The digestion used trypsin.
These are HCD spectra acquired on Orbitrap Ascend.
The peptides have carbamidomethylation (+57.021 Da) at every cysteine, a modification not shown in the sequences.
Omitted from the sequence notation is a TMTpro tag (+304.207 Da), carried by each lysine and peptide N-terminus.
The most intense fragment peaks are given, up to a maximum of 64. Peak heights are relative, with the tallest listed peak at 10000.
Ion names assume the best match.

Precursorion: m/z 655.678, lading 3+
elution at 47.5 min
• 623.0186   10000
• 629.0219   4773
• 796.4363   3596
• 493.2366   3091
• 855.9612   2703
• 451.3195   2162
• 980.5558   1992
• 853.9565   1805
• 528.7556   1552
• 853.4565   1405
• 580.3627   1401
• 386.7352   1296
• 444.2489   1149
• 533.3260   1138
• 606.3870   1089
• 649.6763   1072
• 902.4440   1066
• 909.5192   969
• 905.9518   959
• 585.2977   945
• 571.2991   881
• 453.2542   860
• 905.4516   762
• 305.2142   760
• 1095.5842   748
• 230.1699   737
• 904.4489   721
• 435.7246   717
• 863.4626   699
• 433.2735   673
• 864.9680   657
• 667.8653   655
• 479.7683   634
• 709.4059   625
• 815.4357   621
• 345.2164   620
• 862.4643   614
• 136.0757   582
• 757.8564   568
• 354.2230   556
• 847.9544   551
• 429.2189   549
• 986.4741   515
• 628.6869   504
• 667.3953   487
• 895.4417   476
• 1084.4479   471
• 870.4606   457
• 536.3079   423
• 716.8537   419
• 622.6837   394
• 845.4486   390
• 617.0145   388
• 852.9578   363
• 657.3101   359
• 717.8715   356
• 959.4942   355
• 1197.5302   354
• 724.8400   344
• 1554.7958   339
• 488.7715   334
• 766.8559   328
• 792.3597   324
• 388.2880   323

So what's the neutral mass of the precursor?
Evaluating 3 × (m/z − 1.00728) gives 1964.012 Da.

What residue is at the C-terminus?
Lysine, K.

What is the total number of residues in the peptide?
Number of residues: 11.

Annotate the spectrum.
451.3195  y1
580.3627  y2
709.4059  y3
796.4363  y4
909.5192  y5
980.5558  y6
1095.5842  y7
716.8537  y9 2+
533.3260  b2
345.2164  b3 2+
435.7246  b4 2+
493.2366  b5 2+
528.7556  b6 2+
585.2977  b7 2+
757.8564  b10 2+
667.8653  y9-H3PO4 2+
386.7352  b4-H3PO4 2+
444.2489  b5-H3PO4 2+
479.7683  b6-H3PO4 2+
536.3079  b7-H3PO4 2+
623.0186  precursor-H3PO4 3+
649.6763  precursor-H2O 3+
305.2142  whole tag

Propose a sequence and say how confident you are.
#1 IDRT[Phospho]DAISEEK, very strong